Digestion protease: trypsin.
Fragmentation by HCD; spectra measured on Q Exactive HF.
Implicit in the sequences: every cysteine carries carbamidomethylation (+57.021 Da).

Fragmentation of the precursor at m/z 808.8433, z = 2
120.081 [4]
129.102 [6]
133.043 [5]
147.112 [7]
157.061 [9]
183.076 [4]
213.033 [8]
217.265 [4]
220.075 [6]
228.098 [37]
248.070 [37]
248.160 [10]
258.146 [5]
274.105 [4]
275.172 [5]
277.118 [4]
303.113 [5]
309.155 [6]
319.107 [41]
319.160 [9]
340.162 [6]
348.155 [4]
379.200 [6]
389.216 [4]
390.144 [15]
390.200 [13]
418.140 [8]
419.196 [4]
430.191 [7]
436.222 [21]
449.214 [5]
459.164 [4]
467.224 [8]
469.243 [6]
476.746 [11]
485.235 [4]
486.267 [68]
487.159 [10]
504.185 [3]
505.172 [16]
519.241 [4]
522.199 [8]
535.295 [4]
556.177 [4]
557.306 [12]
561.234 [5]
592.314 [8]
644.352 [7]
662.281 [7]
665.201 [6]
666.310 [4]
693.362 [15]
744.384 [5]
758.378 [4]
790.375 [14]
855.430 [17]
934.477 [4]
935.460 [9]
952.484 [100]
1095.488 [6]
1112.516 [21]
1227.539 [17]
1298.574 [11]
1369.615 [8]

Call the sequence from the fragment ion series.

The precursor at m/z 808.8433 with charge 2+ has a neutral mass of 1615.672 Da.

The y series goes from the C-terminus, and its starting value is water plus a proton (19.018):
y1 147.112: +128.094 = K
y2 275.172: +128.060 = Q
y3 389.216: +114.044 = N
y4 486.267: +97.051 = P
y5 557.306: +71.039 = A
y7 758.378: +201.072 = a gap (could be N + S, in either order)
y8 855.430: +97.052 = P
y9 952.484: +97.054 = P
y10 1112.516: +160.032 = C(+57.02)
y11 1227.539: +115.023 = D
y12 1298.574: +71.035 = A
y13 1369.615: +71.041 = A
Delta (MH+ - last y): 247.06 = a gap (could be C(+57.02) + S, in either order)

b series read N-terminus first; origin at a proton (1.007):
b2 248.070: +247.063 = a gap (could be C(+57.02) + S, in either order)
b3 319.107: +71.037 = A
b4 390.144: +71.037 = A
b5 505.172: +115.028 = D
b6 665.201: +160.029 = C(+57.02)

From these steps alone: [247.063]AADCPP[201.072]APNQK.

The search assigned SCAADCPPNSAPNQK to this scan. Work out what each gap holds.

247.063: SC(cam), 247.063 by calculation
201.072: NS, 201.075 by calculation
Whole peptide: calculated 1615.672 Da, measured 1615.672.

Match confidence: near certain
Fragment assignments: [(129.102, "y1-H2O+"), (133.043, "Imm-C(cam)"), (147.112, "y1+"), (220.075, "a2+"), (248.070, "b2+"), (258.146, "y2-NH3+"), (275.172, "y2+"), (303.113, "internal CAA"), (309.155, "internal PPN"), (319.107, "b3+"), (340.162, "internal PNQ"), (389.216, "y3+"), (390.144, "b4+"), (418.140, "internal CAAD"), (467.224, "internal PPNSA"), (469.243, "y4-NH3+"), (476.746, "y9++"), (486.267, "y4+"), (487.159, "b5-H2O+"), (505.172, "b5+"), (557.306, "y5+"), (665.201, "b6+"), (758.378, "y7+"), (855.430, "y8+"), (934.477, "y9-H2O+"), (935.460, "y9-NH3+"), (952.484, "y9+"), (1095.488, "y10-NH3+"), (1112.516, "y10+"), (1227.539, "y11+"), (1298.574, "y12+"), (1369.615, "y13+")]